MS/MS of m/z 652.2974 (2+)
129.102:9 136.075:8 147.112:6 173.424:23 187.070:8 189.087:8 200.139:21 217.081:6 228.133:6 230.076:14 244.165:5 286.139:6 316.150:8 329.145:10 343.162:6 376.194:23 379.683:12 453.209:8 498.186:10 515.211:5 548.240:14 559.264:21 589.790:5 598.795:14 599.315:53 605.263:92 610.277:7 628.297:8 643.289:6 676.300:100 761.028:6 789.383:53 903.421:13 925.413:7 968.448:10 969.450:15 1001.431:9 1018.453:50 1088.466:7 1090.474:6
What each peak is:
376.19  y4+
548.24  y6+ +GD
605.26  y7+ +G
676.30  y8+ +A
789.38  y9+ +L
903.42  y10+ +N
1018.45  y11+ +D
559.26  y12++ +V
187.07  b2+ +AD
286.14  b3+ +V
515.21  b5+ +DN
628.30  b6+ +L
1001.43  y11-NH3+
498.19  b5-NH3+
610.28  b6-H2O+
643.29  precursor-H2O++
200.14  NL-CO internal
228.13  NL internal
230.08  DN internal
329.15  VDN internal
343.16  DNL internal
Candidate peptides:
#1 ADVDNLAGGDGSGR, 99%
Molecular formula: C50H82N18O23
Precursor mass error: +0.2 ppm
Bond coverage: 8 of 13
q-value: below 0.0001
Stretches of unproven order: A1-D2, G9-D10, G11-R14

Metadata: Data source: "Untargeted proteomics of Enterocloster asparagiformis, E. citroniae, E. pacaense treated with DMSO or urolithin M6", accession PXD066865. The sample: material: cell lysate; treatment: vehicle (DMSO); time: 4 h. Digestion protease: trypsin. These spectra were measured on Orbitrap Fusion.